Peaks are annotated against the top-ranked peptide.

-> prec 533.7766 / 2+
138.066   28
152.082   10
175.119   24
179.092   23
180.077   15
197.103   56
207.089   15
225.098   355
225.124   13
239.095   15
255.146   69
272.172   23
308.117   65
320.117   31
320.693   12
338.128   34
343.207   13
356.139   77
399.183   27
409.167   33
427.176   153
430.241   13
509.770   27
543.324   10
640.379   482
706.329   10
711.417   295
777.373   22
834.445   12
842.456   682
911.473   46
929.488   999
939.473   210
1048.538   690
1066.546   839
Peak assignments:
175.119  y1 +R
272.172  y2 +P
343.207  y3 +A
430.241  y4 +S
543.324  y5 +L
640.379  y6 +P
320.693  y6++
711.417  y7 +A
842.456  y8 +M
929.488  y9 +S
225.098  b2 +HS
356.139  b3 +M
427.176  b4 +A
255.146  y2-NH3
911.473  y9-H2O
207.089  b2-H2O
338.128  b3-H2O
409.167  b4-H2O
706.329  b7-H2O
777.373  b8-H2O
197.103  a2
399.183  a4
1066.546  prec
Assignment: HSMAPLSAPR - 99%
Mass error: -0.3 ppm
Matched intensity: 79%
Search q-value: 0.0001
Precursor neutral mass: 1065.539 Da
Residues the ladder does not order: none

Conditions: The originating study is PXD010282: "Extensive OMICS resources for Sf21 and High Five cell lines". Organisms in this study: Spodoptera frugiperda and Trichoplusia ni. Digestion was done with trypsin. Multiply charged fragments may be listed at their singly charged m/z, since the data were charge-deconvoluted.